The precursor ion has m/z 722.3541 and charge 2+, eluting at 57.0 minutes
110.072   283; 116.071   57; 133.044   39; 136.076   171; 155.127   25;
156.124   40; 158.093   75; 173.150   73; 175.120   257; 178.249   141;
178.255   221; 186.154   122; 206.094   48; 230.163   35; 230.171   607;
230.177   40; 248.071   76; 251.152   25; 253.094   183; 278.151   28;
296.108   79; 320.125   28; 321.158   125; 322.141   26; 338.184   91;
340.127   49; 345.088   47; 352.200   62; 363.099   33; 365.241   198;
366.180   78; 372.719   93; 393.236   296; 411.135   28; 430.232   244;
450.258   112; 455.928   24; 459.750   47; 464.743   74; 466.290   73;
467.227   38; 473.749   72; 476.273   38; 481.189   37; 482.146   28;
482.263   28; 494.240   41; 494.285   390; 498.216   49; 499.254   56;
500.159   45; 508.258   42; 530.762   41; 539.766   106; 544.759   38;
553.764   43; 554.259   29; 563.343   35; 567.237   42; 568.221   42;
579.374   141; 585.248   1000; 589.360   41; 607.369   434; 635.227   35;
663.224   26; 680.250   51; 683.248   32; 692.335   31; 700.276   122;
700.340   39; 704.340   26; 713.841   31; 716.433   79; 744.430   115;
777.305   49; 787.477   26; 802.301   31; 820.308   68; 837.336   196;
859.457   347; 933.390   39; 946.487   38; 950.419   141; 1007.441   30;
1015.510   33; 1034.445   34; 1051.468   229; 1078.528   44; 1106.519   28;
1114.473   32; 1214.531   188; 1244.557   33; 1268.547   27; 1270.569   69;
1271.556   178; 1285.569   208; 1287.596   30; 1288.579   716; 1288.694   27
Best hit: [TMT6plex]-YTLHDSC[Carbamidomethyl]YR
Confidence: almost certain, 99%
Modifications: a TMT 6/10/11-plex tag on the N-terminus and carbamidomethylation on C7
Elemental formula: C60[13C]4H95N16[15N]O19S
Explained intensity: 68%
Bond coverage: 8 of 8
From protein: Hydrogenase (NiFe) small subunit HydA (Dhaf_3271, B8G2D9)
Position in protein: 229-237
Taxon: Desulfitobacterium hafniense
Order taken from the database: none
Assignments:
mz,ion
585.248,y4
230.171,intact tag
607.369,b3
494.285,b2
859.457,b5
393.236,b1
110.072,immonium H
175.120,y1
430.232,b5^2
1051.468,y8
365.241,a1
837.336,y6
253.094,int. HD
136.076,immonium Y
579.374,a3
950.419,y7
321.158,y2-NH3
700.276,y5
744.430,b4
372.719,b4^2
338.184,y2
716.433,a4
366.180,int. LHD
248.071,int. SC[Carbamidomethyl]
158.093,y1-NH3
464.743,b6-H2O^2
466.290,a2
473.749,b6^2
820.308,y6-NH3
352.200,int. TLH
498.216,y3
340.127,int. HDS
345.088,int. DSC[Carbamidomethyl]-H2O
500.159,int. HDSC[Carbamidomethyl]
1078.528,a7
553.764,b7^2
567.237,y4-H2O
568.221,y4-NH3
589.360,b3-H2O
933.390,y7-NH3
133.044,immonium C(cam)
467.227,int. TLHD
476.273,b2-H2O
544.759,b7-H2O^2
946.487,b6
481.189,y3-NH3
1034.445,y8-NH3
363.099,int. DSC[Carbamidomethyl]
683.248,y5-NH3
713.841,p-NH3^2
411.135,int. SC[Carbamidomethyl]Y
1106.519,b7
251.152,int. LH

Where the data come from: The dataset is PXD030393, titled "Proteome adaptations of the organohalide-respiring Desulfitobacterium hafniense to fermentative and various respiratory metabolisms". Organism(s): Desulfitobacterium hafniense DCB-2. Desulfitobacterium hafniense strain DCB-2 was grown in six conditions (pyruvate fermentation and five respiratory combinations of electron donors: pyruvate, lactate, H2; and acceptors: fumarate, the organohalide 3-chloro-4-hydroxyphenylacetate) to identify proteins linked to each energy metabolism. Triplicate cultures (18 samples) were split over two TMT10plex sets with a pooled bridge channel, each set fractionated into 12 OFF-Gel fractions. The proteins underwent trypsin digestion. MS instrument: Orbitrap Fusion Lumos | fragmentation: HCD.